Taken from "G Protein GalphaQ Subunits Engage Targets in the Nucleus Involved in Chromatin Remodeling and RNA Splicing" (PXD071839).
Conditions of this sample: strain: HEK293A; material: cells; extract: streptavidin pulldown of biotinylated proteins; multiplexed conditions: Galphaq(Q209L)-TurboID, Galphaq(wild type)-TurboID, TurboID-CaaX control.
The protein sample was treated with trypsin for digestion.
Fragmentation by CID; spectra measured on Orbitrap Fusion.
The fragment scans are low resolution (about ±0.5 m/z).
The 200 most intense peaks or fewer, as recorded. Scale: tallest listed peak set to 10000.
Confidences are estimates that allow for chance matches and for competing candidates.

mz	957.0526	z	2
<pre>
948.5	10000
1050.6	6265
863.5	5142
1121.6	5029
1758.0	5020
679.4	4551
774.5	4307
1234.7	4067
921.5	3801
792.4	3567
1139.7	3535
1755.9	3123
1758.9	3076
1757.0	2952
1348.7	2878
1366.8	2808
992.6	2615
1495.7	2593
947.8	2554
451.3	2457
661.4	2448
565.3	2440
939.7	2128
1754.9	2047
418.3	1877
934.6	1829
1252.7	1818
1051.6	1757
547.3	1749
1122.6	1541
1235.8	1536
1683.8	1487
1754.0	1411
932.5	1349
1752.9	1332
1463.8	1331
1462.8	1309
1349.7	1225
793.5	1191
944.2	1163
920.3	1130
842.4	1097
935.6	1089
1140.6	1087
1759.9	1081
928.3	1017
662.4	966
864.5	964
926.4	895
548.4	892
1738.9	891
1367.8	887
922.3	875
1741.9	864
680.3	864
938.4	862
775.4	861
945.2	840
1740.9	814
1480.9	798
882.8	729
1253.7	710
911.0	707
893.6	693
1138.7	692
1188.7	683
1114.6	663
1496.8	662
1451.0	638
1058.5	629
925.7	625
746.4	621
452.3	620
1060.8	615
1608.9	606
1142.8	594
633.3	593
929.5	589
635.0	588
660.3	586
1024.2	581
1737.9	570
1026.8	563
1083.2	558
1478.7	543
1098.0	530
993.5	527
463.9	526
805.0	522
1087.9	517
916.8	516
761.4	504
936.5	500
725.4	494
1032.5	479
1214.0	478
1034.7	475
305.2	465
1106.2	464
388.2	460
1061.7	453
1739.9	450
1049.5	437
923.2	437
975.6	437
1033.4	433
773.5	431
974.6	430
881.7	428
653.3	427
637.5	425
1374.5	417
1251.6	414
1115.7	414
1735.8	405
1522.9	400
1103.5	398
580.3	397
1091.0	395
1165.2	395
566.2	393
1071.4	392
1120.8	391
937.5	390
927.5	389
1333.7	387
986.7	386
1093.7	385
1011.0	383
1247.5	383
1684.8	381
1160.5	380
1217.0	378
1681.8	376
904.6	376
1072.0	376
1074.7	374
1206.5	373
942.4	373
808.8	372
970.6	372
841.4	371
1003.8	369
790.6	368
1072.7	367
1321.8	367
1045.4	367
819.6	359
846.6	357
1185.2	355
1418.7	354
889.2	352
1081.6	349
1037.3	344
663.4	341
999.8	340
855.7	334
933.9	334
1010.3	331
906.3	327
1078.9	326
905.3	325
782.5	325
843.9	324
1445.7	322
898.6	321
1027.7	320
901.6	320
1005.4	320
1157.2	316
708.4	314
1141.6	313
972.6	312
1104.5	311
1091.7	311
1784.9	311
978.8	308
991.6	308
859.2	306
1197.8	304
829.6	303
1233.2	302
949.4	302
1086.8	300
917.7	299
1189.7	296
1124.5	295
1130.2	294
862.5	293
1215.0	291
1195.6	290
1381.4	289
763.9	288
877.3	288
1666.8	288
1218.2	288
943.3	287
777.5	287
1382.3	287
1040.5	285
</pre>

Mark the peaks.
y1 451.3
y2 565.3
y3 679.4
y4 792.4
y5 863.5
y6 992.6
y7 1139.7
y8 1252.7
y9 1366.8
y10 1495.7
b1 418.3
b2 547.3
b3 661.4
b5 921.5
b6 1050.6
b7 1121.6
b8 1234.7
b9 1348.7
b10 1462.8
y6-H2O 974.6
b10-NH3 1445.7
a3 633.3
a4 746.4
b4 or y4-H2O 774.5
y1 13C 452.3
y2 13C 566.2
y3 13C 680.3
y4 13C 793.5
y5 13C 864.5
y6 13C 993.5
b6 13C 1051.6
y7 13C 1140.6
b8 13C 1235.8
y8 13C 1253.7
y9 13C 1367.8
b10 13C 1463.8
y10 13C 1496.8

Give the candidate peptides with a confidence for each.
(tmtpro)-LENLFEALNNK(tmtpro)
Certainty: confident
Other possibilities: none

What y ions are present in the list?
y1, y2, y3, y4, y5, y6, y7, y8, y9 and y10.

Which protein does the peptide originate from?
Caspase-14 (CASP14, P31944), residues 105 to 115.

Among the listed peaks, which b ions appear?
b1, b2, b3, b5, b6, b7, b8, b9 and b10.

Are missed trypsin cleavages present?
Missed cleavages: none.